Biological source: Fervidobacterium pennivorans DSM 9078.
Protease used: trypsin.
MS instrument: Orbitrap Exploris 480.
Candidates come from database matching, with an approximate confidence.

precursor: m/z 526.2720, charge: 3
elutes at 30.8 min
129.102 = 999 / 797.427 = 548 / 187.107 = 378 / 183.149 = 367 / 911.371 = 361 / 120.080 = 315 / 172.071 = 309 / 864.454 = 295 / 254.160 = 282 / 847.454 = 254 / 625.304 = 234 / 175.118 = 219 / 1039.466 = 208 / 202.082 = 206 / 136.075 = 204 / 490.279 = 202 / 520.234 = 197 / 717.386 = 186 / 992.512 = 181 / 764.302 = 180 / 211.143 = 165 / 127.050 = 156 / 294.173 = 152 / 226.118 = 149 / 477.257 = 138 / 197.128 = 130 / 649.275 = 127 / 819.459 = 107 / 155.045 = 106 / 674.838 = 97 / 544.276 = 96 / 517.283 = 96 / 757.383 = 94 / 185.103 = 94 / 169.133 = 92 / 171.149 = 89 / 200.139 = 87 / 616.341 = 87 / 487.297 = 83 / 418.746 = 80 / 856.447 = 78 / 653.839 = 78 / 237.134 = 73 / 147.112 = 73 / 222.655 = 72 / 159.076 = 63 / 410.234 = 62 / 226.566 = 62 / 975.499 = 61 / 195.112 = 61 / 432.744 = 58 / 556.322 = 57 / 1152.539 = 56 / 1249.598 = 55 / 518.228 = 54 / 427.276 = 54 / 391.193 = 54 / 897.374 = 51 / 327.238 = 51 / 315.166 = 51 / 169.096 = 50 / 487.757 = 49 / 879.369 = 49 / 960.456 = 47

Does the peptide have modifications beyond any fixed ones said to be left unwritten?
No reportable modification.

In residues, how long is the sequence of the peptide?
Its length is 14 residues.

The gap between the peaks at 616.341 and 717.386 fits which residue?
The difference is 101.045, which corresponds to threonine (T), residue mass 101.048.

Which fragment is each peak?
147.11 (y1); 487.30 (y4); 616.34 (y5); 717.39 (y6); 864.45 (y7); 992.51 (y8); 653.84 (y11 2+); 172.07 (b2); 129.10 (y1-H2O); 487.76 (y8-H2O 2+); 155.05 (b2-NH3); 120.08 (F immonium)

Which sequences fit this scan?
- GNVSNIQFTESRPK	very high

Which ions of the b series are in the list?
b2.

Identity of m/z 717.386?
The ion at m/z 717.386 is y6, corresponding to the last 6 residues (TESRPK), charge 1+.

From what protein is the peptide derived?
Valine--tRNA ligase (valS, H9UBI1), residues 764 to 777.